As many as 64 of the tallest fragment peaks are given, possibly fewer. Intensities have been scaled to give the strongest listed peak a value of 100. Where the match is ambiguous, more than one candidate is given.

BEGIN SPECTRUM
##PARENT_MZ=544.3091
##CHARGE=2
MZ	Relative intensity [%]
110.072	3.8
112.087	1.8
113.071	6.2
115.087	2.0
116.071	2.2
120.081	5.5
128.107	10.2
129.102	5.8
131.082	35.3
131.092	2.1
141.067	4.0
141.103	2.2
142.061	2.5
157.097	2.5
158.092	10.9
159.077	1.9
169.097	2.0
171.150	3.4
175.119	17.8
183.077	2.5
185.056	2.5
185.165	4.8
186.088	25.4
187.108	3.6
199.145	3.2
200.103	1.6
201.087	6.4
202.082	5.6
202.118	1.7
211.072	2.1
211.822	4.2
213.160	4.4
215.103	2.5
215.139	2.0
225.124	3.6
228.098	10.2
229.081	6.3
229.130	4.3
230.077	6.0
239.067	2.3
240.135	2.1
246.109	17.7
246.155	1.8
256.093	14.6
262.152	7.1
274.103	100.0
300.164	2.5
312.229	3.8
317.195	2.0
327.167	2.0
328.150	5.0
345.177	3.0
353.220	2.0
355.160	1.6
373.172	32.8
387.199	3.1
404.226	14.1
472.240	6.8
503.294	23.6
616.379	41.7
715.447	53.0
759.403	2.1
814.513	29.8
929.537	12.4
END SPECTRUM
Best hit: (+57.02)-TDVVIVSAAR
Certainty: 85%
Precursor error: +0.3 ppm | Matched intensity: 75% | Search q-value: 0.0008 | Protein match: Acetyl-CoA acetyltransferase (phaA, P14611) | Protein positions: 2-11 | Species: Cupriavidus necator | Order taken from the database: none
Annotation: Imm-R-NH3 (112.087) | a1 (131.082) | y1-NH3 (158.092) | b1 (159.077) | internal VS-H2O (169.097) | internal VV-CO (171.150) | y1 (175.119) | internal VI-CO (185.165) | internal VS (187.108) | internal VV (199.145) | internal VI (213.160) | internal DV (215.103) | y2-NH3 (229.130) | a2 (246.109) | y2 (246.155) | b2-H2O (256.093) | b2 (274.103) | y3-NH3 (300.164) | internal VVI (312.229) | y3 (317.195) | a3 (345.177) | b3-H2O (355.160) | b3 (373.172) | y4-NH3 (387.199) | y4 (404.226) | b4 (472.240) | y5 (503.294) | y6 (616.379) | y7 (715.447) | y8 (814.513) | y9 (929.537)

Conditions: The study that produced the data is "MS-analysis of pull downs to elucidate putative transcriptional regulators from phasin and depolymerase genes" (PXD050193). Species sampled: Cupriavidus necator H16. Recorded for this sample: strain: Re2058/pCB113 (derived from H16); material: promoter pull-down eluate from crude protein extract; medium: mineral salts medium with canola oil and urea; treatment: promoter DNA pull-down. The proteins had been digested by trypsin. The mass spectrometer was Q Exactive HF. Fragment peaks have been charge-reduced to 1+ wherever their charge could be determined.